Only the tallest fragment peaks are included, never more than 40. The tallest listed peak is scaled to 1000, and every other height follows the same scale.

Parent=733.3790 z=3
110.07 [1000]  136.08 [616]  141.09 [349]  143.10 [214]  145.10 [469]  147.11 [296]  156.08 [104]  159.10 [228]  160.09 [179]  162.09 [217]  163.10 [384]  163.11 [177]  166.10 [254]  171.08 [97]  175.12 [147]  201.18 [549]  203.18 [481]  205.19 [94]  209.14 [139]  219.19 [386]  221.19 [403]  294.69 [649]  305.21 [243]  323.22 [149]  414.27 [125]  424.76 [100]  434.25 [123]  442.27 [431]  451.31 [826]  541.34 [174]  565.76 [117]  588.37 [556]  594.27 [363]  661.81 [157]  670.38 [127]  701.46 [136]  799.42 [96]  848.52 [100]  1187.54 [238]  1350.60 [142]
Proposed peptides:
- (itraq8)-HVEETDDGYFIHK(itraq8) | 0.99
Calculated mass: 2197.1265 Da
Precursor mass error: -5.2 ppm
Backbone bonds with an ion: 10 of 12
Protein match: Enteropeptidase (Tmprss15, A0A0V1FWX8)
Residues: 415-427
Protein's organism: Trichinella pseudospiralis
Neutral mass: 2197.115 Da
Order not fixed by the main ion series: T5-D7
Assigned peaks: 110.07 immonium H, 136.08 immonium Y, 294.69 y2(2+), 305.21 cleaved tag, 414.27 a1, 424.76 y4(2+), 442.27 b1, 451.31 y1, 541.34 b2, 565.76 b7(2+), 588.37 y2, 594.27 b8(2+), 670.38 b3, 701.46 y3, 799.42 b4, 848.52 y4, 1187.54 b8, 1350.60 b9

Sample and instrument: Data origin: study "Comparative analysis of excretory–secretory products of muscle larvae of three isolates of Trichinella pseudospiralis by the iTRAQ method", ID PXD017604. The sample was prepared from Trichinella pseudospiralis. Recorded for this sample: material: excretory-secretory products of muscle larvae; time: muscle larva stage; isolates mixed: USA, Australia, Russia (2 channels each). Proteolysis: trypsin. The instrument used was Q Exactive.